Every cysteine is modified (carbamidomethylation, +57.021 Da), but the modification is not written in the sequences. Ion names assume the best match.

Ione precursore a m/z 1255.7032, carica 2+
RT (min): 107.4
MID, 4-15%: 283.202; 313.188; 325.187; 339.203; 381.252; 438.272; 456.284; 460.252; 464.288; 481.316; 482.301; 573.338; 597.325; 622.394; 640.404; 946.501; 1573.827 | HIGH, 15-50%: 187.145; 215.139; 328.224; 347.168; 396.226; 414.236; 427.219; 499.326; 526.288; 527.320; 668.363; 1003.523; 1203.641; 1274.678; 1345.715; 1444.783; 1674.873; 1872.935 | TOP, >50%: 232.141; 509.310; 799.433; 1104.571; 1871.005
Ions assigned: a2 187.15, b2 215.14, y2 232.14, internal-IAAG 313.19, b3 328.22, internal-AGLP 339.20, y3 347.17, b4-H2O 381.25, internal-PVTE 427.22, y4 460.25, a6 499.33, b6-H2O 509.31, internal-PVTEV 526.29, b6 527.32, y5 573.34, internal-PVTEVA 597.33, b7-H2O 622.39, b7 640.40, y7 799.43, y8 946.50, y9 1003.52, y10 1104.57, y11 1203.64, y12 1274.68, y13 1345.72, y14 1444.78, y15 1573.83, y16 1674.87, y18 1871.01
Assignment: TLIAAGLPVTEVAAVTGFPEILDGR (prob. 90%) / TLIAGALPVTEVAAVTGFPEILDGR (prob. 5%)
The order of two neighbouring residues is in doubt.
Chemical formula: C114H188N28O35
Calculated monoisotopic mass: 2509.3792 Da
Error: +5.0 ppm
Cleavages seen: 18 of 24
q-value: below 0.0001
Observed mass: 2509.392 Da

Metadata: In terms of species, the sample is from Moorella thermoacetica ATCC 39073. Sample details: strain: ATCC 39073. Peptides were produced with trypsin as the protease. Run on Orbitrap Fusion Lumos, fragmented with HCD.